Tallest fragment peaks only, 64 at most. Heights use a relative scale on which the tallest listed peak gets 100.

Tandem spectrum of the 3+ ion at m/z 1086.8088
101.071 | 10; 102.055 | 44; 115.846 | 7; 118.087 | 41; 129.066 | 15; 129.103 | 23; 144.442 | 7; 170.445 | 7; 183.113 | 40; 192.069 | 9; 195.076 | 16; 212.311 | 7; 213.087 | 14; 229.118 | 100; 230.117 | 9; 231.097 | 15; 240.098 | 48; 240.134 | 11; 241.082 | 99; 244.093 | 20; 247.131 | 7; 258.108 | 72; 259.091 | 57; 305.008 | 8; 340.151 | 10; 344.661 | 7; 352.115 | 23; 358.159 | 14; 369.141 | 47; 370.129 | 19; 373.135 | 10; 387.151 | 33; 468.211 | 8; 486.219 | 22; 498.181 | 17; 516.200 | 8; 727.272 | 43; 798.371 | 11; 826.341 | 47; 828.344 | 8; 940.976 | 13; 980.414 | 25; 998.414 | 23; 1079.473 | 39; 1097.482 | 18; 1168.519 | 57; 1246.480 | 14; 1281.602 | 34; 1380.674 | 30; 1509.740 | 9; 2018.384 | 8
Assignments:
118.087  y1+ +V
247.131  y2+ +E
727.272  b6+
826.341  b7+ +V
998.414  b9+ +AT
1097.482  b10+ +V
1168.519  b11+ +A
1281.602  b12+ +L
1380.674  b13+ +V
1509.740  b14+ +E
229.118  y2-H2O+
358.159  y3-H2O+
486.219  y4-H2O+
980.414  b9-H2O+
1079.473  b10-H2O+
369.141  internal-EEQ-H2O
373.135  internal-NEE
387.151  internal-EEQ
101.071  imm(Q)
102.055  imm(E)
Putative peptide: MAEEEHVATVALVEKNEEDENEEEQEEV
Confidence: 90%
Modified residues: none
Molecular formula: C133H208N34O59S
Precursor error: +0.1 ppm
Intensity explained: 51%
Source protein: DNA gyrase subunit A (gyrA, P05653)
Taxon: Bacillus subtilis
Precursor neutral mass: 3257.405 Da
Order taken from the database: M1-H6, A8-T9, K15-E26

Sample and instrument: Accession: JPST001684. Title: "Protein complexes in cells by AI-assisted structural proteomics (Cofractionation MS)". Sample organism: Bacillus subtilis subsp. subtilis str. 168. The sample: strain: 168. Digestion was done with trypsin. The instrument used was Q Exactive.